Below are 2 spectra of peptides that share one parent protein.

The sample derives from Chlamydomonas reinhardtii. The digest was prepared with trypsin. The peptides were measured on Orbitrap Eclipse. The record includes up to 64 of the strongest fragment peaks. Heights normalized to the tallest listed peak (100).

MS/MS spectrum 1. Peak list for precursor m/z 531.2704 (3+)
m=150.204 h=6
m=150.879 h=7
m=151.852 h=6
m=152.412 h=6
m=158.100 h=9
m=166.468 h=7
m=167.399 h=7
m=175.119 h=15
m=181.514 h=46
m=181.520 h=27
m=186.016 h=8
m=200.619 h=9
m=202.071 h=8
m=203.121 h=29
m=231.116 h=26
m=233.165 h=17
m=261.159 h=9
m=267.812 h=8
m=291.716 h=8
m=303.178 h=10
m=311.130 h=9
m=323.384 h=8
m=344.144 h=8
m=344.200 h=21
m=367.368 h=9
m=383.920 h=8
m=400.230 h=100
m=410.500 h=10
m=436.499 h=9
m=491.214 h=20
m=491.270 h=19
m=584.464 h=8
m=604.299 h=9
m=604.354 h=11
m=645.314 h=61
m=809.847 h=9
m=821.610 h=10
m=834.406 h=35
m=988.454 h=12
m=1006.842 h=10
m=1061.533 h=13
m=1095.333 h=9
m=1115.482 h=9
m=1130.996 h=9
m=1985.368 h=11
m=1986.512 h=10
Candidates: {"MVIFIDDLNMPQR": 0.99}
Marked peaks:
m=150.204 h=6 ?
m=150.879 h=7 ?
m=151.852 h=6 ?
m=152.412 h=6 ?
m=158.100 h=9 ?
m=166.468 h=7 ?
m=167.399 h=7 ?
m=175.119 h=15 y1
m=181.514 h=46 ?
m=181.520 h=27 ?
m=186.016 h=8 ?
m=200.619 h=9 y3 2+
m=202.071 h=8 ?
m=203.121 h=29 a2
m=231.116 h=26 b2
m=233.165 h=17 internal IF-CO
m=261.159 h=9 internal IF
m=267.812 h=8 ?
m=291.716 h=8 ?
m=303.178 h=10 y2
m=311.130 h=9 ?
m=323.384 h=8 ?
m=344.144 h=8 internal IDD
m=344.200 h=21 b3
m=367.368 h=9 ?
m=383.920 h=8 ?
m=400.230 h=100 y3
m=410.500 h=10 ?
m=436.499 h=9 ?
m=491.214 h=20 internal FIDD
m=491.270 h=19 b4
m=584.464 h=8 ?
m=604.299 h=9 ?
m=604.354 h=11 b5
m=645.314 h=61 y5
m=809.847 h=9 ?
m=821.610 h=10 ?
m=834.406 h=35 b7
m=988.454 h=12 y8
m=1006.842 h=10 ?
m=1061.533 h=13 b9
m=1095.333 h=9 ?
m=1115.482 h=9 ?
m=1130.996 h=9 ?
m=1985.368 h=11 ?
m=1986.512 h=10 ?

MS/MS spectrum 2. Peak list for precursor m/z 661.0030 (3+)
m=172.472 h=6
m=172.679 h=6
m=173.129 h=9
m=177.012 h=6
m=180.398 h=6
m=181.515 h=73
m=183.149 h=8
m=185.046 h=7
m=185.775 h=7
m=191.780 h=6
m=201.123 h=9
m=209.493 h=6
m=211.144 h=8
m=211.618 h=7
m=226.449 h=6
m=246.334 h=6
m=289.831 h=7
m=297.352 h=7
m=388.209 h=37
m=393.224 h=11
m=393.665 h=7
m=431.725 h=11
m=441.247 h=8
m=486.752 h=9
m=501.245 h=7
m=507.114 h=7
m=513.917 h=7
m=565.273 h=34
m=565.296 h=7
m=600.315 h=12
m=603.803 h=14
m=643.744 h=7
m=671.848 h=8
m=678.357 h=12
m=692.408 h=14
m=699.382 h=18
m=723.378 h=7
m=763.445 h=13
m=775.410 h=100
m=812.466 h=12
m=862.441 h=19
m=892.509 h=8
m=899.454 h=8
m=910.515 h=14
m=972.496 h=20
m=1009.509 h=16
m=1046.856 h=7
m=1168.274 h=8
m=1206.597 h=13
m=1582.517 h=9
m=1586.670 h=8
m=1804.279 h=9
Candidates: {"SYLHVVLC[Carbamidomethyl]FSPIGDAFR": 0.99}
Marked peaks:
m=172.472 h=6 ?
m=172.679 h=6 ?
m=173.129 h=9 ?
m=177.012 h=6 ?
m=180.398 h=6 ?
m=181.515 h=73 ?
m=183.149 h=8 internal PI-CO
m=185.046 h=7 ?
m=185.775 h=7 ?
m=191.780 h=6 ?
m=201.123 h=9 ?
m=209.493 h=6 ?
m=211.144 h=8 internal PI
m=211.618 h=7 ?
m=226.449 h=6 ?
m=246.334 h=6 ?
m=289.831 h=7 ?
m=297.352 h=7 ?
m=388.209 h=37 y7 2+
m=393.224 h=11 y3
m=393.665 h=7 ?
m=431.725 h=11 y8 2+
m=441.247 h=8 ?
m=486.752 h=9 b8 2+
m=501.245 h=7 b4
m=507.114 h=7 ?
m=513.917 h=7 ?
m=565.273 h=34 y5
m=565.296 h=7 ?
m=600.315 h=12 b5
m=603.803 h=14 b10 2+
m=643.744 h=7 ?
m=671.848 h=8 ?
m=678.357 h=12 y6
m=692.408 h=14 ?
m=699.382 h=18 b6
m=723.378 h=7 ?
m=763.445 h=13 ?
m=775.410 h=100 y7
m=812.466 h=12 b7
m=862.441 h=19 y8
m=892.509 h=8 ?
m=899.454 h=8 ?
m=910.515 h=14 ?
m=972.496 h=20 b8
m=1009.509 h=16 y9
m=1046.856 h=7 ?
m=1168.274 h=8 ?
m=1206.597 h=13 b10
m=1582.517 h=9 ?
m=1586.670 h=8 ?
m=1804.279 h=9 ?

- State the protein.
  Uncharacterized protein (CHLRE_09g392282v5, A0A2K3DE97).